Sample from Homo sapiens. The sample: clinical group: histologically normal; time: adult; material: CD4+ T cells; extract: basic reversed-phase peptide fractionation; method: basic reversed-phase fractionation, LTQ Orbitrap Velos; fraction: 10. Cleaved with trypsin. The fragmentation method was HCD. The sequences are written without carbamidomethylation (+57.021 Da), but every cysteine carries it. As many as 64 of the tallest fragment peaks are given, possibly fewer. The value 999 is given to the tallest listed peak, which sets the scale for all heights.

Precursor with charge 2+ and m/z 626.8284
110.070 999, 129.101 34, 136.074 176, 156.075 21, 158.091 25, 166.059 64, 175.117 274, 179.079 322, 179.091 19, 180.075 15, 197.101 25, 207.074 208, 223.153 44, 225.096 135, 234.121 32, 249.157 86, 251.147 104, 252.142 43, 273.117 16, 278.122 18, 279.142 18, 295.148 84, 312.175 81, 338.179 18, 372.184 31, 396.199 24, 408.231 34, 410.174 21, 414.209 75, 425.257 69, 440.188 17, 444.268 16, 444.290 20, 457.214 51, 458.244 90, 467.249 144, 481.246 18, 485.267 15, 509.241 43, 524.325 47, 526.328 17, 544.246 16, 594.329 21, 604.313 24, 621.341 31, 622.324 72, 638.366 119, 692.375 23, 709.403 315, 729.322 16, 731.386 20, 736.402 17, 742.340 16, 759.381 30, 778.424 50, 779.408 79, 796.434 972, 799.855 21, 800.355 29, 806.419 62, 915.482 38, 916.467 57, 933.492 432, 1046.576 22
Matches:
  [+43.0058]-YIHSANVLHR: 0.99
Modifications: carbamylation on the N-terminus
Formula: C55H85N19O15
Calculated mass: 1251.6473 Da
Precursor error: -4.0 ppm
Matched intensity: 85%
Annotation: y1 175.117 | y2 312.175 | y3 425.257 | y4 524.325 | y5 638.366 | y6 709.403 | y7 796.434 | y8 933.492 | y8^2 467.249 | y9 1046.576 | b1 207.074 | b3 457.214 | b4 544.246 | b6 729.322 | y1-17 158.091 | y2-17 295.148 | y3-17 408.231 | y5-17 621.341 | y6-17 692.375 | y7-18 778.424 | y7-17 779.408 | y8-18 915.482 | y8-17 916.467 | y8-18^2 458.244 | a1 179.079 | internal HS-28 197.101 | internal IH-28 223.153 | internal HS 225.096 | internal IH 251.147 | internal SAN 273.117 | internal IHS 338.179 | internal SANV 372.184 | internal HSAN 410.174 | Imm-H 110.070 | Imm-Y 136.074